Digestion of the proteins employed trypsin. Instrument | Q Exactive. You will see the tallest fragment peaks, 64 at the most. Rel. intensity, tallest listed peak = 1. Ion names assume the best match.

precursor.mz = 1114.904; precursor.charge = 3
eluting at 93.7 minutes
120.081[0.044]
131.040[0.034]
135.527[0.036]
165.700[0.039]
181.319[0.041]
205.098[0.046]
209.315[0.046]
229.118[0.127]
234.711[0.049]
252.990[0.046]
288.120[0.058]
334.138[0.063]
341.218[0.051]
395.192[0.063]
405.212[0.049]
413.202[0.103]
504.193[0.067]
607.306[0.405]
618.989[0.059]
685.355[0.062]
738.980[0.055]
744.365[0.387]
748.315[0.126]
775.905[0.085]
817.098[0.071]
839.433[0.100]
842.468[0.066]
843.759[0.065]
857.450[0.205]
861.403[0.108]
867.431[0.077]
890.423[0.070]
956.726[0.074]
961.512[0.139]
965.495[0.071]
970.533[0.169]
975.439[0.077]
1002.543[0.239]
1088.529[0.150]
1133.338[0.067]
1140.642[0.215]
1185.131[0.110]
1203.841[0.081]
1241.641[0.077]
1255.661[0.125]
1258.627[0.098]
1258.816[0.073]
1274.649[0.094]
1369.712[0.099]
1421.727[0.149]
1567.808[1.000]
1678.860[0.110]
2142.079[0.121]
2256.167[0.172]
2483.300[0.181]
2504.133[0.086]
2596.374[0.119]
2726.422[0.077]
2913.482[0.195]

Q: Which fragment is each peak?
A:
607.306 y5
744.365 y6
857.450 y7
970.533 y8
1140.642 y10
1255.661 y11
1369.712 y12
685.355 y12++
1567.808 y14
2142.079 y19
1241.641 y22++
2726.422 y24
229.118 b2
748.315 b7
861.403 b8
975.439 b9
1088.529 b10
1258.627 b12
405.212 y3-H2O
839.433 y7-H2O
775.905 y14-NH3++
1678.860 y15-NH3
413.202 b4-H2O
205.098 int GF
288.120 int TAD
334.138 int GFE
341.218 int LNL
120.081 imm(F)

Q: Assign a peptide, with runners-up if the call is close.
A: IDTTADMLNLLGFELQPTNDGLIIHPSEFK [99%]

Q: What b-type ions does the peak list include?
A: b2, b7, b8, b9, b10 and b12.

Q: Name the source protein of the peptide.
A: 3-phosphoshikimate 1-carboxyvinyltransferase (aroA, P63584), residues 349 to 378.

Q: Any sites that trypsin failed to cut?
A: None.

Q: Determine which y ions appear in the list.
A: y5, y6, y7, y8, y10, y11, y12, y14, y19, y22 and y24.